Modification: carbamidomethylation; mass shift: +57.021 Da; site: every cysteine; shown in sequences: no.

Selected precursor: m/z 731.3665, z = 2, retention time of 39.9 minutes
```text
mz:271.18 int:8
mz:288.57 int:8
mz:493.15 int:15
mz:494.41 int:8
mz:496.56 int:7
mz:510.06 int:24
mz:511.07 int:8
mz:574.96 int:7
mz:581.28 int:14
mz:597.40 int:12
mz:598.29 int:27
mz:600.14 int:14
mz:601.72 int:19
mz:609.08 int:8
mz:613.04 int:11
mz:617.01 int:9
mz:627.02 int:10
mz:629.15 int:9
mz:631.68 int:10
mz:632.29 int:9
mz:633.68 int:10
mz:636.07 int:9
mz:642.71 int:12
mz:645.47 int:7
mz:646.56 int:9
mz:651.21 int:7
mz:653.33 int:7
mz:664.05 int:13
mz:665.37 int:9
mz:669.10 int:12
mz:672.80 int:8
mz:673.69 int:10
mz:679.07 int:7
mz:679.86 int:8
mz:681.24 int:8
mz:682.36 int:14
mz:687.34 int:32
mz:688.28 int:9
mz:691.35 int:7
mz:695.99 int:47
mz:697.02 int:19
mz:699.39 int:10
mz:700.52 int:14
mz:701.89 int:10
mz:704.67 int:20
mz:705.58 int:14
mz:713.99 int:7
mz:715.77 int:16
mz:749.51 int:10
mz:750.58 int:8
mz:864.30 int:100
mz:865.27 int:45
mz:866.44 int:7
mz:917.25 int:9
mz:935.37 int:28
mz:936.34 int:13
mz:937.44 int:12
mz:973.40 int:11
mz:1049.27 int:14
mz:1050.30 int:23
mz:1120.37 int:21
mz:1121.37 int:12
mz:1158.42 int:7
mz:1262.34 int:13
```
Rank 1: AQAAANAPLGSSFEK 0.99
Molecular formula: C63H100N18O22
Mass error: -5.1 ppm
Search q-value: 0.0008
Measured neutral mass: 1460.718 Da
Peak identities:
mz,ion
864.30,y8
935.37,y9
1049.27,y10
1120.37,y11
1262.34,y13
631.68,y13 2+
695.99,y14 2+
1158.42,a13
510.06,y4 or b6-NH3
936.34,y9 iso1
1121.37,y11 iso1

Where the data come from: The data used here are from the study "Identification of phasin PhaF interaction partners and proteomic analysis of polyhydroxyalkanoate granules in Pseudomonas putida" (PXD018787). The sample comes from Pseudomonas putida KT2440. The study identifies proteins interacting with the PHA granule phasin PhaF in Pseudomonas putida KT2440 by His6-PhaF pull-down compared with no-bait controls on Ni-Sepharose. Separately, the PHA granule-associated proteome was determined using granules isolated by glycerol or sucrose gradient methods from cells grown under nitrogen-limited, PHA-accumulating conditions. Recorded for this sample: strain: KT2440; material: PHA granules; medium: M63 nitrogen-limited minimal medium with 15 mM sodium octanoate; time: 24 hours; extract: glycerol gradient granule isolation. Proteolysis was carried out with trypsin. Measured on LTQ Orbitrap Velos (CID). Expect fragment mass errors of up to 0.5 m/z.